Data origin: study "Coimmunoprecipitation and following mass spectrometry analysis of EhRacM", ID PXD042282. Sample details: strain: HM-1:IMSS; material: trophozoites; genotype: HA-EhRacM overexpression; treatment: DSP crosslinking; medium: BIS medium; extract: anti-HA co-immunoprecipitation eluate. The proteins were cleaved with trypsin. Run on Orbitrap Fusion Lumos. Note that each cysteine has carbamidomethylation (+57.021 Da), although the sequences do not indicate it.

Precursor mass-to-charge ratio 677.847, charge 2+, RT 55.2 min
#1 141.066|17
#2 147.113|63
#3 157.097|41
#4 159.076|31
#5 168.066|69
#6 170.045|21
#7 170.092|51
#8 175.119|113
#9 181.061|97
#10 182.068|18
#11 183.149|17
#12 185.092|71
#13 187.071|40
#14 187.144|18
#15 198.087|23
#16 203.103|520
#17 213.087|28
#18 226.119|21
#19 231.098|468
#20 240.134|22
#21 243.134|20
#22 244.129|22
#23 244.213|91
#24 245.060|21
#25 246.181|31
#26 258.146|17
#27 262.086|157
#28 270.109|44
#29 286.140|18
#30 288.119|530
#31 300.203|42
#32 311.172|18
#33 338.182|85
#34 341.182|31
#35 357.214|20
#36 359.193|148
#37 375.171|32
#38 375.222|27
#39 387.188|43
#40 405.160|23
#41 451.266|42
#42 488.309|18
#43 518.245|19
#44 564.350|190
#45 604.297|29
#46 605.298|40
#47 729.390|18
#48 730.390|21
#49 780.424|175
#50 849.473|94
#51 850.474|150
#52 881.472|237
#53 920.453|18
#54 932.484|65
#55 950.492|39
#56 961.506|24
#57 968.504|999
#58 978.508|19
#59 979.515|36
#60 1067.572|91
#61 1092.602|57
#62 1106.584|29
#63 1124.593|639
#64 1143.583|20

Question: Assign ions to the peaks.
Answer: [(175.119, "y1 +R"), (338.182, "y2 +Y"), (451.266, "y3 +I"), (564.350, "y4 +L"), (780.424, "y6 +TD"), (881.472, "y7 +T"), (968.504, "y8 +S"), (1067.572, "y9 +V"), (1124.593, "y10 +G"), (231.098, "b2 +TE"), (288.119, "b3 +G"), (387.188, "b4 +V"), (950.492, "y8-18"), (1106.584, "y10-18"), (213.087, "b2-18"), (270.109, "b3-18"), (203.103, "a2"), (359.193, "a4"), (157.097, "GV internal"), (159.076, "EG-28 internal"), (187.071, "EG internal"), (226.119, "GVS-18 internal"), (244.129, "GVS internal"), (286.140, "EGV internal"), (405.160, "STTD internal")]

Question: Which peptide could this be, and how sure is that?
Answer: TEGVSTTDLIYR 99%

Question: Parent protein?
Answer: ethanolamine-phosphate cytidylyltransferase (EHI_140590, C4M3N1), residues 148 to 159.

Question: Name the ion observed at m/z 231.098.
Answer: The peak at m/z 231.098 belongs to b2, i.e. the first 2 residues (TE), charge 1+.